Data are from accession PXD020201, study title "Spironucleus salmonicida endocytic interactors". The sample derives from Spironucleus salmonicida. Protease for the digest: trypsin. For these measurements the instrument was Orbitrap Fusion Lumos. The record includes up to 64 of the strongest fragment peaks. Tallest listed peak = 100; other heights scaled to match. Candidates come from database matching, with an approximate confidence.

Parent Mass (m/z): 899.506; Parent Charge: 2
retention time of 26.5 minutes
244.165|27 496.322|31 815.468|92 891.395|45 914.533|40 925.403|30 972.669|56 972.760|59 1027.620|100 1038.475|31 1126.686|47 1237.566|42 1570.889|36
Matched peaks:
244.165  y2
496.322  y4-NH3
815.468  y8
914.533  y9
1027.620  y10
1126.686  y11
Best candidate: SEIDQVVLVGGSTRIPK
Confidence in the match: 0.90
Formula: C78H136N22O26 | Calculated mass: 1796.9996 Da | Intensity explained: 53% | Backbone bonds with an ion: 5 of 16 | Neutral mass: 1796.997 Da | Order not shown by the fragments: S1-V6, G10-I15, P16-K17